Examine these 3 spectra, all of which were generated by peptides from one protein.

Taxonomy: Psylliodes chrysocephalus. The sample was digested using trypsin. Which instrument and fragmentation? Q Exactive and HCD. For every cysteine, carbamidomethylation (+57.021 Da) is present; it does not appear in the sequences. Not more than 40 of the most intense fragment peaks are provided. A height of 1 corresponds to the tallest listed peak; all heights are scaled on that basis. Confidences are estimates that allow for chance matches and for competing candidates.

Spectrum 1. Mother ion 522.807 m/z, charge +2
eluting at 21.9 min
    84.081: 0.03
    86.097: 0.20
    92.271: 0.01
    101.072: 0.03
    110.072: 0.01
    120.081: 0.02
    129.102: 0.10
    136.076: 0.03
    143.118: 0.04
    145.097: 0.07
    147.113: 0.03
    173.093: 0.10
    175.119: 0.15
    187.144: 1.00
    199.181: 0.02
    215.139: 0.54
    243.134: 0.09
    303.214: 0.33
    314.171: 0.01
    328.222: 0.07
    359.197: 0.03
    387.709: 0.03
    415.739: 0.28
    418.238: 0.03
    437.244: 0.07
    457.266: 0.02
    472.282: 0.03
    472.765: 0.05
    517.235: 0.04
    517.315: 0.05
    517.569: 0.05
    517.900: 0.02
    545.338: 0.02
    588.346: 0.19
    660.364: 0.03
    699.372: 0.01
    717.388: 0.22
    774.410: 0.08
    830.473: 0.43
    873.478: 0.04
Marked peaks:
- 175.119: y1
- 303.214: y2
- 418.238: y3
- 588.346: y5
- 717.388: y6
- 359.197: y6++
- 830.473: y7
- 415.739: y7++
- 472.282: y8++
- 215.139: b2
- 328.222: b3
- 457.266: b4
- 699.372: y6-H2O
- 187.144: a2
- 243.134: internal-LE
- 314.171: internal-LEA
- 84.081: K-NH3 immonium
- 86.097: L/I immonium
Best match: TILEAVDKR
Assignment confidence: firm, 99%

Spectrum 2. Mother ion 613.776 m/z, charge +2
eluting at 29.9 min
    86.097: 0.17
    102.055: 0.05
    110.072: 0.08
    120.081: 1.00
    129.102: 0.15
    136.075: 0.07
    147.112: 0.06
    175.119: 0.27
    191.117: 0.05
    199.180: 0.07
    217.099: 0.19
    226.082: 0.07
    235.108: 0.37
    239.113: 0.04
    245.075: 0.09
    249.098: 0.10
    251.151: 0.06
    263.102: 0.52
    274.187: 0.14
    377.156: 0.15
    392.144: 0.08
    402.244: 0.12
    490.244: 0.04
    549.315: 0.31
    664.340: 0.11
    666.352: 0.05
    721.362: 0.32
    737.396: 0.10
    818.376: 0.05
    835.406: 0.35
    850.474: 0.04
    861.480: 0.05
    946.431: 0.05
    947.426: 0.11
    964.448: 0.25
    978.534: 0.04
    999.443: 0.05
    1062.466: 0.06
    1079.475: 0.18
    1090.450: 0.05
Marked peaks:
- 175.119: y1
- 274.187: y2
- 402.244: y3
- 549.315: y4
- 664.340: y5
- 721.362: y6
- 835.406: y7
- 964.448: y8
- 1079.475: y9
- 263.102: b2
- 392.144: b3
- 818.376: y7-NH3
- 946.431: y8-H2O
- 947.426: y8-NH3
- 235.108: a2
- 245.075: internal-DE
- 102.055: E immonium
- 120.081: F immonium
Best match: FDENGDFQVR
Assignment confidence: firm, 99%

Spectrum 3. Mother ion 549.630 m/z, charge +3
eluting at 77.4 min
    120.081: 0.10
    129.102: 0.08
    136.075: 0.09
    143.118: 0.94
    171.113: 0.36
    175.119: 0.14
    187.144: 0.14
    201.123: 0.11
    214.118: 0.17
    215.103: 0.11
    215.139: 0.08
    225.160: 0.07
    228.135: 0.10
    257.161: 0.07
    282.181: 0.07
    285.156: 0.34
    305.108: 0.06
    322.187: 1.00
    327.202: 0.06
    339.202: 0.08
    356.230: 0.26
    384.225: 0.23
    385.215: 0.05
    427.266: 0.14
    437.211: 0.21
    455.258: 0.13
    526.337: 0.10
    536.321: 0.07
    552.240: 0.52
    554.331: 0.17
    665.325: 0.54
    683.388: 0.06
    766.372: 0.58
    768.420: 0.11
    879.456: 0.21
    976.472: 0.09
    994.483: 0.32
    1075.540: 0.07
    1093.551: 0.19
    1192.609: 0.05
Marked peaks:
- 175.119: y1
- 322.187: y2
- 437.211: y3
- 552.240: y4
- 665.325: y5
- 766.372: y6
- 879.456: y7
- 994.483: y8
- 1093.551: y9
- 1192.609: y10
- 171.113: b2
- 228.135: b3
- 285.156: b4
- 384.225: b5
- 455.258: b6
- 554.331: b7
- 768.420: b9
- 976.472: y8-H2O
- 1075.540: y9-H2O
- 536.321: b7-H2O
- 143.118: a2
- 257.161: a4
- 356.230: a5
- 427.266: a6
- 526.337: a7
- 187.144: internal-LT-CO
- 214.118: internal-GGV
- 215.103: internal-VD
- 215.139: internal-LT
- 327.202: internal-LGGV
- 120.081: F immonium
Best match: GLGGVAVVDLTLDDFR
Assignment confidence: firm, 99%

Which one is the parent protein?
GH18 domain-containing protein (PSYICH_LOCUS14918, A0A9P0D5I4).

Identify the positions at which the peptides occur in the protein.
TILEAVDKR (153-161), FDENGDFQVR (301-310), GLGGVAVVDLTLDDFR (450-465).

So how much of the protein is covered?
They cover 7% of the protein, 35 of its 484 residues.